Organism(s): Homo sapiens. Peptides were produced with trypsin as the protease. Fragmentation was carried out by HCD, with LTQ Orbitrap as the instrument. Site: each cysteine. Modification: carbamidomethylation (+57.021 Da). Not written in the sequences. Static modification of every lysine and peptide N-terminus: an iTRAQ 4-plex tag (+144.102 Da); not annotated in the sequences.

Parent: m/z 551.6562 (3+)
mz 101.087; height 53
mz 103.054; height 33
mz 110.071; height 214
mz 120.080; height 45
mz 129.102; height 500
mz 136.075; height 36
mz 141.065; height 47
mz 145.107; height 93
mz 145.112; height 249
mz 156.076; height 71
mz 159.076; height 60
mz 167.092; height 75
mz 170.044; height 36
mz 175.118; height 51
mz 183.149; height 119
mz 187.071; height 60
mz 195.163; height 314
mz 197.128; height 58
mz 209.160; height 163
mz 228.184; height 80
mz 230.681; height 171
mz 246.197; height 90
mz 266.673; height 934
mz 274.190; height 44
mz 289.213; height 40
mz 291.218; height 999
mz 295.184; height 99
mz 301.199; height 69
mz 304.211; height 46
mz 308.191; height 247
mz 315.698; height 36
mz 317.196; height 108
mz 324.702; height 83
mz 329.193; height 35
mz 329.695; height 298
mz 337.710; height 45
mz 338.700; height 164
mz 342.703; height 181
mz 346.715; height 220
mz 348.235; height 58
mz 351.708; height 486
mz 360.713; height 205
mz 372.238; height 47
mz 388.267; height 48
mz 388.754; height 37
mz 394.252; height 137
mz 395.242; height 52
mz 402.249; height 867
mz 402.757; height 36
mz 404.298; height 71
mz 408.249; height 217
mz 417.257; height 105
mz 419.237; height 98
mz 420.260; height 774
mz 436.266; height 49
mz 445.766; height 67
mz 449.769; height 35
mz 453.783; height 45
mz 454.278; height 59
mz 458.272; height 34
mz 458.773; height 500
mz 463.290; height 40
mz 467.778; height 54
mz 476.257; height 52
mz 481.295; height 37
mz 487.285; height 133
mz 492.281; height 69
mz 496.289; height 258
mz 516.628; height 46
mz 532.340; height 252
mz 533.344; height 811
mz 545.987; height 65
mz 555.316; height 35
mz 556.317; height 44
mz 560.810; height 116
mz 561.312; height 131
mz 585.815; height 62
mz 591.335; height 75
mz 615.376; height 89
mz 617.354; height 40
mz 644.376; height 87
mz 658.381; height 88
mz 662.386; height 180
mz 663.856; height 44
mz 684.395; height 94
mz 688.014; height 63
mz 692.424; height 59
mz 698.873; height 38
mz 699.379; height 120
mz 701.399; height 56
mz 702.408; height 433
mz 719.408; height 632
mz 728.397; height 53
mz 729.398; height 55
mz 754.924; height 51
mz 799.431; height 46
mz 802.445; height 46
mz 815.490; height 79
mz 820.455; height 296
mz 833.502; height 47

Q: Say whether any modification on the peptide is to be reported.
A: No reportable modification.

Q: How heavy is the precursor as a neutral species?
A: It comes to 1651.947 Da, via (m/z − 1.00728) × 3.

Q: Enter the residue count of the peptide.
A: 11 amino acid residues.

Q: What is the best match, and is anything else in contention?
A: KDTSITGELEK (confidence 0.99)

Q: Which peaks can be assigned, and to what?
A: 291.218 -> y1; 420.260 -> y2; 533.344 -> y3; 662.386 -> y4; 719.408 -> y5; 820.455 -> y6; 561.312 -> y9(2+); 209.160 -> b1(2+); 532.340 -> b2; 266.673 -> b2(2+); 317.196 -> b3(2+); 360.713 -> b4(2+); 833.502 -> b5; 417.257 -> b5(2+); 467.778 -> b6(2+); 496.289 -> b7(2+); 560.810 -> b8(2+); 617.354 -> b9(2+); 274.190 -> y1-NH3; 402.249 -> y2-H2O; 644.376 -> y4-H2O; 701.399 -> y5-H2O; 802.445 -> y6-H2O; 458.272 -> y7-H2O(2+); 615.376 -> b3-H2O; 308.191 -> b3-H2O(2+); 702.408 -> b4-H2O; 351.708 -> b4-H2O(2+); 815.490 -> b5-H2O; 408.249 -> b5-H2O(2+); 458.773 -> b6-H2O(2+); 487.285 -> b7-H2O(2+); 545.987 -> precursor-NH3(3+); 141.065 -> internal TG-H2O; 159.076 -> internal TG; 187.071 -> internal GE

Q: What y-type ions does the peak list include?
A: y1, y2, y3, y4, y5, y6 and y9.

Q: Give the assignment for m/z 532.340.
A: The peak at m/z 532.340 is the ion b2, which here means the first 2 residues (KD), charge 1+.

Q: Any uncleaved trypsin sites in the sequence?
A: Missed after K1; count 1.

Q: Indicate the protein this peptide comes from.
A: Myosin-11 (MYH11, P35749), residues 206 to 216.